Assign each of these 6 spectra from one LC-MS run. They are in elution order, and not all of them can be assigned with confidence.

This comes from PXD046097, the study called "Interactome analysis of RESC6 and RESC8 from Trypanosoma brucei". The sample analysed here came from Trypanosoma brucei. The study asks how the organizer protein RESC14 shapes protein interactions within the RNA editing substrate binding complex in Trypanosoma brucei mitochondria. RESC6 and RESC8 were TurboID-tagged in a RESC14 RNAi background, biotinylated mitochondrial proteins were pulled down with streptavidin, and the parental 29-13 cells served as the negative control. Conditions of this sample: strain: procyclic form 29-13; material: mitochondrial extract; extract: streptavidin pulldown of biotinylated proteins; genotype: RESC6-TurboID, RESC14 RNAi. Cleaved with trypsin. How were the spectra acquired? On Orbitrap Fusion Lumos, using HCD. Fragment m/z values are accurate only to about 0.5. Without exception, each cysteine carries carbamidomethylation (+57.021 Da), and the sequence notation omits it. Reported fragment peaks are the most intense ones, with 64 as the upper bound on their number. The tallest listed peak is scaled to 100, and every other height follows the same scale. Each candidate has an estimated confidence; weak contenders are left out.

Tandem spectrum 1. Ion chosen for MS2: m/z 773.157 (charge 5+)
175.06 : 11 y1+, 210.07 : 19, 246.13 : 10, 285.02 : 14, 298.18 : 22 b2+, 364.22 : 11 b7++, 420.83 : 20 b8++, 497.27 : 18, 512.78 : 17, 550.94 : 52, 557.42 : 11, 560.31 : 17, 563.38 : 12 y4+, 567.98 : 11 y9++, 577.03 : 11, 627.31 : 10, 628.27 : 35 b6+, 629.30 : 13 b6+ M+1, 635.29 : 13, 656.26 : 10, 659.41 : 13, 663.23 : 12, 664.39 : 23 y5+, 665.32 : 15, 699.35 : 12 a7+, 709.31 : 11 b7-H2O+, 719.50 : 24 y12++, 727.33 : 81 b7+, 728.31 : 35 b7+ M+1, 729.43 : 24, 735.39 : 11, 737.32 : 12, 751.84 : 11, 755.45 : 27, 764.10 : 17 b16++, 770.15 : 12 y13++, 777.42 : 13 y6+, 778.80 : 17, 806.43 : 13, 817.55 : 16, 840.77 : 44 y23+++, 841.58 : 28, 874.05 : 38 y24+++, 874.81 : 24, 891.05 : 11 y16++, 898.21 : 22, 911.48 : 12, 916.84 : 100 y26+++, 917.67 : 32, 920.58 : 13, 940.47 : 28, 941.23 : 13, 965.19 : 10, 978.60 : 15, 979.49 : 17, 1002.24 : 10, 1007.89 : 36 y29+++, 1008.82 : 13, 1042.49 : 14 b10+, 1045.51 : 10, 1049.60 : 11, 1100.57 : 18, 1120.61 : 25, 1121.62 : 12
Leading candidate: HCGDSAVLSDAGAVADRGPGWGNATSSENDKITEMQR selected as M+2
Assignment confidence: 0.95

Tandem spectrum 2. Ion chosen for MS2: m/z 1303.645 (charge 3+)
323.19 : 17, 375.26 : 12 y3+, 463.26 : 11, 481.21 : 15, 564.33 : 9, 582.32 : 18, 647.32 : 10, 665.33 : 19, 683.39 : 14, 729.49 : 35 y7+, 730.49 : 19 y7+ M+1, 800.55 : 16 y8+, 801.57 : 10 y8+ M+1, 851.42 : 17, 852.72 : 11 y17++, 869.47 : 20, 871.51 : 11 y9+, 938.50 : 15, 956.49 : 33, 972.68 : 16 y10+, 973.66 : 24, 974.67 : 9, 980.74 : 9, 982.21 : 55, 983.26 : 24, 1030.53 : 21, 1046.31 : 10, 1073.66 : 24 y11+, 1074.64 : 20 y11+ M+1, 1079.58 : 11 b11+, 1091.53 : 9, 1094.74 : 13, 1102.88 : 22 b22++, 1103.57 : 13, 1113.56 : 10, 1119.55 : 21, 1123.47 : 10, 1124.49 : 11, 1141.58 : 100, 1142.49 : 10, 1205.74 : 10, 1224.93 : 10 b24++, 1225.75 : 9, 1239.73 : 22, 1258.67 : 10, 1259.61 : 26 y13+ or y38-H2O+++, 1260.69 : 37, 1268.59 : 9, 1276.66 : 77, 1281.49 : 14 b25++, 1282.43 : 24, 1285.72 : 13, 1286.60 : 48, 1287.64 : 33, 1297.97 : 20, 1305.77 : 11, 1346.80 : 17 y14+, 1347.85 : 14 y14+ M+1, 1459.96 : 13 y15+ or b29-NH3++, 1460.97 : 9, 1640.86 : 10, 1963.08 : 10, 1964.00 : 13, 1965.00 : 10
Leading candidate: IICGTHGAGIVAHQTAVNSSDNPM(ox)LSSVTTAAPAADLSR selected as M+2
Assignment confidence: 0.40
Next best: IICGTHGAGIVAHQTAVN(deam)SSDNPM(ox)LSSVTTAAPAADLSR selected as M+1 (0.25); IICGTHGAGIVAHQTAVNSSDN(deam)PM(ox)LSSVTTAAPAADLSR selected as M+1 (0.15); IICGTHGAGIVAHQ(deam)TAVNSSDNPM(ox)LSSVTTAAPAADLSR selected as M+1 (0.05)
A deamidated peptide is hard to tell from a heavier isotope of the unmodified one.

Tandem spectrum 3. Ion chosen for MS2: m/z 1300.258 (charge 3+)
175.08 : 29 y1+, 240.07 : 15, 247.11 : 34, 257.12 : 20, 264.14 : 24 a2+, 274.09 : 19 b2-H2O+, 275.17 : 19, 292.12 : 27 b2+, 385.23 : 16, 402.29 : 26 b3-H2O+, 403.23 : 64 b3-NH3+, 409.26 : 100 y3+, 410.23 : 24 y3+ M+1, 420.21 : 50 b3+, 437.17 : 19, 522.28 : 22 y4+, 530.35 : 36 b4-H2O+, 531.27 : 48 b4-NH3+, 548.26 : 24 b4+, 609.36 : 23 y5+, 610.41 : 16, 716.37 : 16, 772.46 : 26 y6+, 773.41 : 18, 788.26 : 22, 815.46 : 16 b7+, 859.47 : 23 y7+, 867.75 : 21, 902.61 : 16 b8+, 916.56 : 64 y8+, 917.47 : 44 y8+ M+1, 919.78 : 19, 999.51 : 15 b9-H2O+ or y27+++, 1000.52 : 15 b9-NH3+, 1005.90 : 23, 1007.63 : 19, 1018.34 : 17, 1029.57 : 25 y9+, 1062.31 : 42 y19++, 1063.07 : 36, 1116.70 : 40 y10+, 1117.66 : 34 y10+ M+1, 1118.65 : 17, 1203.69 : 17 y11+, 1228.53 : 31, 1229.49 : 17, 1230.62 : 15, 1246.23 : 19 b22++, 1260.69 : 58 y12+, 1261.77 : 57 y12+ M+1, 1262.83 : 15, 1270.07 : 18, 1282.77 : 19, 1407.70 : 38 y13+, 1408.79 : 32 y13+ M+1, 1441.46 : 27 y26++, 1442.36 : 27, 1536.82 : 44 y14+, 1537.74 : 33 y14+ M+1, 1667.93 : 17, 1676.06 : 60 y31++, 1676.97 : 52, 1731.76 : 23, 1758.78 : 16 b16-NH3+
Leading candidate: QYQQPLGSDGCGVQEQPTDCIEFGSSLGSYSLPHR selected as M+1
Assignment confidence: 0.85

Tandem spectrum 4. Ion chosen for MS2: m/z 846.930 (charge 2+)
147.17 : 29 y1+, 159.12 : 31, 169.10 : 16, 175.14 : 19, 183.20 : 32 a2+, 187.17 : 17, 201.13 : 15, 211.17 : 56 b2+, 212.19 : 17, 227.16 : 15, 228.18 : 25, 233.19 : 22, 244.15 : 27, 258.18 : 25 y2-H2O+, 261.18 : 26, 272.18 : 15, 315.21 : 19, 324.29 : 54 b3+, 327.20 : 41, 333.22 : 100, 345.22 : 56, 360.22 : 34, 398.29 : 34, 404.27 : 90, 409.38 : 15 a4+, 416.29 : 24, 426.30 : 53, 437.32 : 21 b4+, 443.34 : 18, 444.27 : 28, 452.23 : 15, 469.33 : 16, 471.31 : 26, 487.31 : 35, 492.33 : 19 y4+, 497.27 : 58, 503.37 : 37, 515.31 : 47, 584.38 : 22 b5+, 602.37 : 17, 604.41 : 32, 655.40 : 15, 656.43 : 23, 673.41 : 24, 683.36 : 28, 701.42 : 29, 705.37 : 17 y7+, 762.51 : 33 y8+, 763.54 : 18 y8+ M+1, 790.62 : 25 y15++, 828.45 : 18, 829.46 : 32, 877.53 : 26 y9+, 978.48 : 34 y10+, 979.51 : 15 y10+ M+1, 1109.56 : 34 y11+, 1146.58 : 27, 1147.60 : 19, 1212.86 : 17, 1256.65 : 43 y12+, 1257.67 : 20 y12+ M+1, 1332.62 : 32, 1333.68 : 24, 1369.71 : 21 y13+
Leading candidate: IPLLFMTN(deam)GGGVSEEK
Assignment confidence: 0.95

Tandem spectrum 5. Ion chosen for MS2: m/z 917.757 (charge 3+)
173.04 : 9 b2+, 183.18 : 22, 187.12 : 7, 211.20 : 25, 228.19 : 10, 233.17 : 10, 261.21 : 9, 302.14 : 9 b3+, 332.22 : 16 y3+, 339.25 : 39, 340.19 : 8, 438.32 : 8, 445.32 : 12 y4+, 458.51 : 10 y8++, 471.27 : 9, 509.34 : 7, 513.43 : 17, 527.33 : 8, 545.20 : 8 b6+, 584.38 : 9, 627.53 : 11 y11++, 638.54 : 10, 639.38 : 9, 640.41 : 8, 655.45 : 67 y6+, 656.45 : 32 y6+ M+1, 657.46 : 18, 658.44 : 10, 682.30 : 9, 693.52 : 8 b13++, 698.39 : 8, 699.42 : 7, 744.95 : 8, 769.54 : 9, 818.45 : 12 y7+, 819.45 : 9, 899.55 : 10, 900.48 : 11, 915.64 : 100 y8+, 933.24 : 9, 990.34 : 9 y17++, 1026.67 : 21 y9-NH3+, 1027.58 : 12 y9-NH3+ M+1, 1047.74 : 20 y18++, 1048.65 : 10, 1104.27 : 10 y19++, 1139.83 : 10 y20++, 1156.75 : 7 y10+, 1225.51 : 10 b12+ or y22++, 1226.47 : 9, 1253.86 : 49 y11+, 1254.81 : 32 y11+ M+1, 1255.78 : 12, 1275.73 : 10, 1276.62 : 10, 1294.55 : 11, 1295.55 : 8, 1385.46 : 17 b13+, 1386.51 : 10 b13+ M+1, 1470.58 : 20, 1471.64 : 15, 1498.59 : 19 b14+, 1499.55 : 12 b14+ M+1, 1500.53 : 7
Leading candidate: GDEGDAIDDGEECIPLQPYPLLNAK and a sodium ion in place of a proton (+21.982 Da), position not fixed by the fragments
Assignment confidence: 0.90

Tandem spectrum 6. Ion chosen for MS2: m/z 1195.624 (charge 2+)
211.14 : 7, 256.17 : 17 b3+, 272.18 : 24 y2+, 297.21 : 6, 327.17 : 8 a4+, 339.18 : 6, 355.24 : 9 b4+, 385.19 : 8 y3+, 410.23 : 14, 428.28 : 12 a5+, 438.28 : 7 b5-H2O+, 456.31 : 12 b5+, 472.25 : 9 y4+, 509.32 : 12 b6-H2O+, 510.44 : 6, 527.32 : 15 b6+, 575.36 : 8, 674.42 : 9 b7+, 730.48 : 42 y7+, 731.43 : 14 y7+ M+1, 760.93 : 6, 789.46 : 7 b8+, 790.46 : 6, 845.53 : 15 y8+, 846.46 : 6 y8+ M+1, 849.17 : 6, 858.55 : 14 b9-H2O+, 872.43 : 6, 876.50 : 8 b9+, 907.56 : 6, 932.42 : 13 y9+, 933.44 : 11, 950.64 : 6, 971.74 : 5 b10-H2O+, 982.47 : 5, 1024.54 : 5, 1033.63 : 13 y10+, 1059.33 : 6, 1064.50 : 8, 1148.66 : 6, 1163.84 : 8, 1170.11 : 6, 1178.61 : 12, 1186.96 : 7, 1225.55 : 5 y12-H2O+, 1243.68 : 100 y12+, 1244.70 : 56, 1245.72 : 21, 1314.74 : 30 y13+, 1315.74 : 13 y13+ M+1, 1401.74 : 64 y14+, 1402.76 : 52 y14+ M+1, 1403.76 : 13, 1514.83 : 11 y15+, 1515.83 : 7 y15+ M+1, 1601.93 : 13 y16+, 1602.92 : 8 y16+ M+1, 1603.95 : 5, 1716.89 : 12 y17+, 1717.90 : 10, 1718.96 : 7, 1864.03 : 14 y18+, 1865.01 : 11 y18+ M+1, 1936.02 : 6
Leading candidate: AALVTAFDSISAPLTSN(deam)GSNSIPR
Assignment confidence: 0.80
Next best: AALVTAFDSISAPLTSNGSN(deam)SIPR (0.10)
The fragments leave the site open.